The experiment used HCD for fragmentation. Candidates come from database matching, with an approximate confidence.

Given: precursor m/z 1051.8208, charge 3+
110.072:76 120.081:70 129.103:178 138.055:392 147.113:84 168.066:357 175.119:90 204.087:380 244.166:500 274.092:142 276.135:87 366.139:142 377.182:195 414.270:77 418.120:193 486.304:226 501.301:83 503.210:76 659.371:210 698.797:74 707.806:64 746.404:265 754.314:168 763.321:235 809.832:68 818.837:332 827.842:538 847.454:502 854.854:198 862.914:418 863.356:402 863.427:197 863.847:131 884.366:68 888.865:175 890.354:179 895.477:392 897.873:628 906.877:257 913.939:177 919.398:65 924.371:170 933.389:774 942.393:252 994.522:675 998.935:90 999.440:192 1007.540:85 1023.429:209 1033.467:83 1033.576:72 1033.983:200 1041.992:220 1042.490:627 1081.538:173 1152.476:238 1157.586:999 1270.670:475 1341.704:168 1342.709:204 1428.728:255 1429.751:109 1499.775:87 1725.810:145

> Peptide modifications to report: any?
Yes, it carries carbamidomethylation on C8.

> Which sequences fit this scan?
EASTTHHC(+57.02)VETGSQEASAIYFTSGTSGLPK
Probability: 99%

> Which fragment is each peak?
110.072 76 H immonium
120.081 70 F immonium
129.103 178 y1-H2O
138.055 392 unassigned
147.113 84 y1
168.066 357 unassigned
175.119 90 unassigned
204.087 380 unassigned
244.166 500 y2
274.092 142 unassigned
276.135 87 unassigned
366.139 142 unassigned
377.182 195 unassigned
414.270 77 y4
418.120 193 unassigned
486.304 226 unassigned
501.301 83 y5
503.210 76 b9-H2O++
659.371 210 y7
698.797 74 unassigned
707.806 64 unassigned
746.404 265 y8
754.314 168 b14-H2O++
763.321 235 b14++
809.832 68 unassigned
818.837 332 b15-H2O++
827.842 538 b15++
847.454 502 y9
854.854 198 b16-NH3++
862.914 418 unassigned
863.356 402 b16++
863.427 197 unassigned
863.847 131 unassigned
884.366 68 unassigned
888.865 175 unassigned
890.354 179 unassigned
895.477 392 unassigned
897.873 628 b17-H2O++
906.877 257 b17++
913.939 177 y18-NH3++
919.398 65 unassigned
924.371 170 b8
933.389 774 b18-H2O++
942.393 252 b18++
994.522 675 y10
998.935 90 b19++
999.440 192 b19++ isotope
1007.540 85 unassigned
1023.429 209 b9
1033.467 83 unassigned
1033.576 72 unassigned
1033.983 200 unassigned
1041.992 220 unassigned
1042.490 627 unassigned
1081.538 173 unassigned
1152.476 238 b10
1157.586 999 y11
1270.670 475 y12
1341.704 168 y13
1342.709 204 y13 isotope
1428.728 255 y14
1429.751 109 unassigned
1499.775 87 y15
1725.810 145 unassigned

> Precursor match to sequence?
theoretical_mz=1051.8192; error=+1.6 ppm.

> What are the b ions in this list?
b8, b9, b10, b14, b15, b16, b17, b18 and b19.

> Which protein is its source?
Acyl-coenzyme A synthetase ACSM2A, mitochondrial (ACSM2A, Q08AH3), residues 200 to 229; it is shared, with other genes numbering 1.

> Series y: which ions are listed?
y1, y2, y4, y5, y7, y8, y9, y10, y11, y12, y13, y14 and y15.